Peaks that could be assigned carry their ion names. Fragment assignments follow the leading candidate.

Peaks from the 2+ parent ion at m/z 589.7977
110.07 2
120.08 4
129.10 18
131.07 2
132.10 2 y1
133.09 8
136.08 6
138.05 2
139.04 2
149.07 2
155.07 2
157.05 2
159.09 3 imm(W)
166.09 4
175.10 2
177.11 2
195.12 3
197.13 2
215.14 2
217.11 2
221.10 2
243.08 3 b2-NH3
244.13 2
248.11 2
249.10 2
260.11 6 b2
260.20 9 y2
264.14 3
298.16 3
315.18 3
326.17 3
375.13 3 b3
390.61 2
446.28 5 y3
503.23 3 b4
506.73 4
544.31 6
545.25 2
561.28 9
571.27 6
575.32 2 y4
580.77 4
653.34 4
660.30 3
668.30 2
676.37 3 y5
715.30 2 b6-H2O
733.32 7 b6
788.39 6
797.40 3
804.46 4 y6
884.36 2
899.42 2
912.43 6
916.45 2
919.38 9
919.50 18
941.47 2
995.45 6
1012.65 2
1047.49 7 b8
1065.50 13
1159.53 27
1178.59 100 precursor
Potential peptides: {"MQDKTEWKL": 0.99}
Mass error: +0.6 ppm | Intensity explained: 41% | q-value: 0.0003 | Source protein: Splicing factor 3A subunit 1 (SF3A1, Q15459) | Protein positions: 714-722 | Organism: Homo sapiens | Observed mass: 1177.581 Da

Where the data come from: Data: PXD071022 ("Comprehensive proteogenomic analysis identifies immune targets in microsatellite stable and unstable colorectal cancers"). The biological material was derived from Homo sapiens. Experimental condition: material: primary tumor tissue (colon); clinical group: colorectal adenocarcinoma; extract: HLA class I peptides (W6/32 immunoprecipitation). Keep in mind that nobody digested this sample with a protease before measuring it. Spectra from Orbitrap Ascend.